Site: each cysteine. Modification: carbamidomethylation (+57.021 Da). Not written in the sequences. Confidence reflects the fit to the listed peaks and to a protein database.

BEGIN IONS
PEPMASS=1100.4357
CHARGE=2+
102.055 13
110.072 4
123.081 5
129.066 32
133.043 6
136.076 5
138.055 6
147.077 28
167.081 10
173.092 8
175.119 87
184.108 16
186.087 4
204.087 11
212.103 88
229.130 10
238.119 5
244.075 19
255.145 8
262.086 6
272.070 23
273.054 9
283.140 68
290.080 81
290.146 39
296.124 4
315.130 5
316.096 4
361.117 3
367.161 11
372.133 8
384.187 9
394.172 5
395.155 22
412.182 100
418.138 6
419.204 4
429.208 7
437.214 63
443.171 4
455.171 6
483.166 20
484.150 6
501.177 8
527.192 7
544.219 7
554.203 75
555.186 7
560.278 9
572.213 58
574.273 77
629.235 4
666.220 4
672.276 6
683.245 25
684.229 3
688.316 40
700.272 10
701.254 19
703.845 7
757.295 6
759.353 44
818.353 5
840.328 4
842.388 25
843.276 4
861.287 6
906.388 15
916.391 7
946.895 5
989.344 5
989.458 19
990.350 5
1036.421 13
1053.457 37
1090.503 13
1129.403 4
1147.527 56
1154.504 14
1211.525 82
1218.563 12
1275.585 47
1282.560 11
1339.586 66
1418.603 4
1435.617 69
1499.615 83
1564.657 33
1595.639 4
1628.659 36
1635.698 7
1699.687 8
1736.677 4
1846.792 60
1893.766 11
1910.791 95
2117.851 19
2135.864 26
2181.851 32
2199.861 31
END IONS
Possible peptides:
- ECPNAECGAGTFM[Oxidation]ANHFDR | 0.99
Molecular formula: C89H130N28O32S3
Calculated monoisotopic mass: 2198.8568 Da
Precursor error: +0.0 ppm
Intensity explained: 85%
Stretches of unproven order: E1-C2, P3-N4
Ions assigned:
- a1, 102.055
- Imm-H, 110.072
- internal GA, 129.066
- Imm-C(cam), 133.043
- y1, 175.119
- internal PN-CO, 184.108
- internal NA, 186.087
- internal PN, 212.103
- a2, 262.086
- b2-H2O, 272.070
- internal PNA, 283.140
- b2, 290.080
- y2, 290.146
- internal NAE, 315.130
- internal AEC, 361.117
- internal CPN, 372.133
- internal PNAE, 412.182
- internal AECG, 418.138
- y3-H2O, 419.204
- y3, 437.214
- internal CPNA, 443.171
- b4-H2O, 483.166
- b4-NH3, 484.150
- b4, 501.177
- a5, 544.219
- b5-H2O, 554.203
- b5-NH3, 555.186
- b5, 572.213
- y4, 574.273
- internal PNAECG, 629.235
- b6-H2O, 683.245
- b6-NH3, 684.229
- y5, 688.316
- b6, 701.254
- y6, 759.353
- y7-CH4SO, 842.388
- b7-H2O, 843.276
- b7, 861.287
- y7, 906.388
- y17-H2O^2+, 946.895
- b9, 989.344
- y8-CH4SO, 989.458
- b9 M+1, 990.350
- y8-NH3, 1036.421
- y8, 1053.457
- y9-CH4SO, 1090.503
- b11-H2O, 1129.403
- y10-CH4SO, 1147.527
- y9, 1154.504
- y10, 1211.525
- y11-CH4SO, 1218.563
- y12-CH4SO, 1275.585
- y11, 1282.560
- y12, 1339.586
- y13-CH4SO, 1435.617
- y13, 1499.615
- y14-CH4SO, 1564.657
- y14, 1628.659
- y15-CH4SO, 1635.698
- y15, 1699.687
- y17-CH4SO, 1846.792
- y17-NH3, 1893.766
- y17, 1910.791
- parent, 2199.861

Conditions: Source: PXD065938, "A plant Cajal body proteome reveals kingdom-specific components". Sample origin: Nicotiana benthamiana. Sample conditions: material: leaf; extract: streptavidin-enriched biotinylated proteins; treatment: biotin labelling; method: Q Exactive HF, top7; pooled peak list. Proteolytic enzyme: trypsin. The peak lists were processed by MaxQuant, which moves fragments of known charge to their 1+ m/z.